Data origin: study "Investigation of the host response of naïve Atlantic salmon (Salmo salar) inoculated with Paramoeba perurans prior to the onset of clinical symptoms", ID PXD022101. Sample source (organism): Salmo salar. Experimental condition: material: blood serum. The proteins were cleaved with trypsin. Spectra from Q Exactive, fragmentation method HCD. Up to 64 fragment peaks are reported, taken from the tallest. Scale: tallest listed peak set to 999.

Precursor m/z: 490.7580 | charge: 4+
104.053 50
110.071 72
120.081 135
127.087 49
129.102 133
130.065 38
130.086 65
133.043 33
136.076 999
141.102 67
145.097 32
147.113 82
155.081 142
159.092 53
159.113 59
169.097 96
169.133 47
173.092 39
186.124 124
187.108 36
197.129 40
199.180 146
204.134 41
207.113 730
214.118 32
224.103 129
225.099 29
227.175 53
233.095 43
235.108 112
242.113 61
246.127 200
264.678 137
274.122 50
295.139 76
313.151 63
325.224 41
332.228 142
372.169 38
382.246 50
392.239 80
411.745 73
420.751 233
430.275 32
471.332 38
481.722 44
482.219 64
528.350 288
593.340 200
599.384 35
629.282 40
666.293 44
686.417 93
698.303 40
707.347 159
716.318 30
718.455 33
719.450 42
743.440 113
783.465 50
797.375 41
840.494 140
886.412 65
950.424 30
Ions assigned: 147.113 y1+ | 332.228 y2+ | 528.350 y4+ | 264.678 y4++ | 599.384 y5+ | 686.417 y6+ | 743.440 y7+ | 840.494 y8+ | 420.751 y8++ | 235.108 b2+ | 950.424 b8+ | 129.102 y1-H2O+ | 130.086 y1-NH3+ | 411.745 y8-H2O++ | 207.113 a2+ | 127.087 PG-CO internal | 141.102 AP-CO internal | 155.081 PG internal | 159.113 SV-CO internal | 169.097 AP internal | 169.133 PV-CO internal | 187.108 SV internal | 197.129 PV internal | 224.103 PGS-H2O internal | 225.099 SH internal | 242.113 PGS internal | 313.151 APGS internal | 372.169 FSH internal | 382.246 PVK[+57.0215] internal | 110.071 immonium H | 120.081 immonium F | 136.076 immonium Y | 159.092 immonium W
Candidate: AYFSHWASVAPGSAPVK[+57.0215]K
Estimated confidence: leaning
Close rivals: AYFSHWASVAPGSAPVKK[+57.0215] (doubtful)
The fragments leave the site open.